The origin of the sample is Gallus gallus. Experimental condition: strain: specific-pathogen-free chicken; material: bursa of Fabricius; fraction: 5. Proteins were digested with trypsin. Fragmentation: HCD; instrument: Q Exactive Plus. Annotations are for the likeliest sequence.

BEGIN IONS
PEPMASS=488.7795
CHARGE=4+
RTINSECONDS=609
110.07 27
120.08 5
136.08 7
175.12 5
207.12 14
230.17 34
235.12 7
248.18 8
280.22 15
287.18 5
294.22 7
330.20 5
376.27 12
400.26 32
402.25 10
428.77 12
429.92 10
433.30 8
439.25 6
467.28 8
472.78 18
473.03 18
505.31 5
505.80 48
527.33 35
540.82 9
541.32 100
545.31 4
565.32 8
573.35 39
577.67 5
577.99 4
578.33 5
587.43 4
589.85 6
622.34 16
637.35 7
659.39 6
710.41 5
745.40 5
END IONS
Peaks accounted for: 110.07 immonium H, 207.12 PH-CO internal, 230.17 whole tag, 235.12 PH internal, 294.22 b1++, 376.27 y1, 400.26 b3++, 428.77 b4++, 433.30 y2, 439.25 b9+++, 472.78 p-CH4SO++++, 473.03 p-CH4SO++++ M+1, 505.80 b6++, 541.32 b7++, 573.35 y4-CH4SO, 587.43 b1, 589.85 b8++, 637.35 y4, 710.41 y5-CH4SO
Peptide matches:
1) [TMT6plex]-K[TMT6plex]PDGPGAPHM[Oxidation]GGK[TMT6plex]	almost certain
PTMs: a TMT 6/10/11-plex tag on the N-terminus, a TMT 6/10/11-plex tag on K1, oxidation on M10 and a TMT 6/10/11-plex tag on K13 | Elemental formula: C77[13C]12H145N20[15N]3O23S | Theoretical neutral mass: 1951.0918 Da | Intensity explained: 69% | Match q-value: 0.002 | Protein match: RNA-binding protein FUS (Q6J4Y8) | Measured neutral mass: 1951.089 Da | Specificity: one end was not made by the enzyme | Residues whose order the peaks leave open: P2-D3, P5-G6, M10-G11